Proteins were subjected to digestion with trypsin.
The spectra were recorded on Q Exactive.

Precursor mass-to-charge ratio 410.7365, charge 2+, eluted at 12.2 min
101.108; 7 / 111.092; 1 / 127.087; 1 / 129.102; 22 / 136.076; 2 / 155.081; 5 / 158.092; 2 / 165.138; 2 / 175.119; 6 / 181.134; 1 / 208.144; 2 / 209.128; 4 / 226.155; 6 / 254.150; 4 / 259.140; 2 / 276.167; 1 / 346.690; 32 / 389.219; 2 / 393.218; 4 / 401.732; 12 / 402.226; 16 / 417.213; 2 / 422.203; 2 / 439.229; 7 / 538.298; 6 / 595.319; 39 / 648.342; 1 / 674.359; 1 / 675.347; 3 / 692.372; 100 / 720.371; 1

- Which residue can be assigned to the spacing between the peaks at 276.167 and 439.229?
  The observed gap, 163.062, agrees with the residue mass of tyrosine (Y), 163.063.

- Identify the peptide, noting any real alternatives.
    KPGVYTR (confident, 99%)

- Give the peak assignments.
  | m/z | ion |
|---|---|
| 101.108 | a1 |
| 127.087 | internal-PG-CO |
| 136.076 | imm Y |
| 155.081 | internal-PG |
| 158.092 | y1-NH3 |
| 175.119 | y1 |
| 208.144 | b2-H2O |
| 209.128 | b2-NH3 |
| 226.155 | b2 |
| 254.150 | internal-PGV |
| 259.140 | y2-NH3 |
| 276.167 | y2 |
| 346.690 | y6 2+ |
| 401.732 | p-H2O 2+ |
| 402.226 | p-NH3 2+ |
| 417.213 | internal-PGVY |
| 422.203 | y3-NH3 |
| 439.229 | y3 |
| 538.298 | y4 |
| 595.319 | y5 |
| 674.359 | y6-H2O |
| 675.347 | y6-NH3 |
| 692.372 | y6 |

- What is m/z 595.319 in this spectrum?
  m/z 595.319 corresponds to y5, i.e. the last 5 residues (GVYTR), charge 1+.

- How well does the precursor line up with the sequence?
  The calculated m/z is 410.7374, so the error is -2.2 ppm.

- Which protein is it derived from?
  Suppressor of tumorigenicity 14 protein homolog (St14, P56677), residues 835 to 841; it is shared, with other genes numbering 10.